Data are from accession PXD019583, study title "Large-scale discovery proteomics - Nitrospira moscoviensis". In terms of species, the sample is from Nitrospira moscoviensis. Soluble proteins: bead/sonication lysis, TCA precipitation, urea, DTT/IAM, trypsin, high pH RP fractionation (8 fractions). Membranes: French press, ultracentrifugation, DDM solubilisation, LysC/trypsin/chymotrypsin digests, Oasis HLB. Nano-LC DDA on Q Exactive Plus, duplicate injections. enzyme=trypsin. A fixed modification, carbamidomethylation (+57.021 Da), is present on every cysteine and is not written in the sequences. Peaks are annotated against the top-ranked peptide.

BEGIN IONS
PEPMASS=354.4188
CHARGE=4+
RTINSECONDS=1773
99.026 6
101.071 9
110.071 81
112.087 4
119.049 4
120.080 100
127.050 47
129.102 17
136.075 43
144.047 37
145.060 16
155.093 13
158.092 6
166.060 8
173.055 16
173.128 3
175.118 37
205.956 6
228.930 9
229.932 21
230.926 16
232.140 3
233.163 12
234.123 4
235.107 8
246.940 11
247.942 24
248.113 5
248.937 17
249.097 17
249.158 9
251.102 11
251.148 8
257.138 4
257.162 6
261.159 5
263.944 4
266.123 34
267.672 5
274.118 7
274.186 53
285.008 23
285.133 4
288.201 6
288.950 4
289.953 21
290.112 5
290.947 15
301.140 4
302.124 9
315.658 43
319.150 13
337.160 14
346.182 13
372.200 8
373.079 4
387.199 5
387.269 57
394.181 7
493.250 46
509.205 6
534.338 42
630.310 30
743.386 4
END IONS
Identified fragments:
  175.118 y1 +R
  232.140 y2 +G
  346.182 y3 +N
  493.250 y4 +F
  630.310 y5 +H
  315.658 y5(2+)
  743.386 y6 +I
  372.200 y6(2+)
  266.123 b2 +HQ
  337.160 b3 +A
  394.181 b4 +G
  509.205 b5 +D
  158.092 y1-17
  248.113 b2-18
  249.097 b2-17
  319.150 b3-18
  145.060 int. GD-28
  173.055 int. GD
  251.148 int. IH
  257.138 int. HF-28
  285.133 int. HF
  101.071 imm(Q)
  110.071 imm(H)
  112.087 imm(R-17)
  120.080 imm(F)
  136.075 imm(Y)
Candidates:
1. HQAGDYIHFNGR | 0.99
Mods: none | Molecular formula: C62H87N21O18 | Precursor error: -5.4 ppm | Matched intensity: 51% | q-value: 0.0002 | Protein's organism: Nitrospira moscoviensis | Order taken from the database: H1-Q2